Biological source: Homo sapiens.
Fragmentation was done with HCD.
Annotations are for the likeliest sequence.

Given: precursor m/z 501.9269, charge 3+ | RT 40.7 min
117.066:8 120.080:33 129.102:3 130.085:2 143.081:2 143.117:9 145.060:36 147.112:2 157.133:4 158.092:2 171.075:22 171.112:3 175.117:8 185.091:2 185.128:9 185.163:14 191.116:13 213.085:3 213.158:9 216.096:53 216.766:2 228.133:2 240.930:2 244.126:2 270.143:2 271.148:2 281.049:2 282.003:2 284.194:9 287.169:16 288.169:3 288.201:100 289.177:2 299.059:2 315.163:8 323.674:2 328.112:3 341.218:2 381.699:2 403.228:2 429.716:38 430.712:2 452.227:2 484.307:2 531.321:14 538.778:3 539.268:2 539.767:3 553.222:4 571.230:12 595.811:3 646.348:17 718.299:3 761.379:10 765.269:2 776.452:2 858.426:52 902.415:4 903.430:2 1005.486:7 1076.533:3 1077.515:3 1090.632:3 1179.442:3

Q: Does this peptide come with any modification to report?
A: No, none.

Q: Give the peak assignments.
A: {"a(2)": 117.066, "imm(F)": 120.080, "int. AV-CO": 143.117, "b(2)": 145.060, "int. LA-CO": 157.133, "y(1)-NH3": 158.092, "int. AV": 171.112, "y(1)": 175.117, "int. PD-CO": 185.091, "int. LA": 185.128, "int. VL-CO": 185.163, "int. PD": 213.085, "int. VL": 213.158, "b(3)": 216.096, "int. GAV": 228.133, "int. DK": 244.126, "int. AVL": 284.194, "a(4)": 287.169, "y(2)": 288.201, "b(4)": 315.163, "y(5)²⁺": 323.674, "int. PDD": 328.112, "int. GAVL": 341.218, "y(3)": 403.228, "y(7)²⁺": 429.716, "y(4)": 531.321, "y(9)²⁺": 538.778, "int. PDDKD": 571.230, "b(7)": 646.348, "y(6)": 761.379, "b(9)": 858.426, "y(8)": 1005.486, "y(9)": 1076.533}

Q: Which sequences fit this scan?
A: SGAVLAFPDDKDLR, confident

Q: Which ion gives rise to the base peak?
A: m/z 288.201 is assigned as y(2), that is, the last 2 residues (LR), charge 1+.

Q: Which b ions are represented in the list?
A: b2, b3, b4, b7 and b9.

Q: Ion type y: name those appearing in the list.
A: y1, y2, y3, y4, y5, y6, y7, y8 and y9.

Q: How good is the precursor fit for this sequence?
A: By calculation the m/z is 501.9316, which means an error of -9.3 ppm.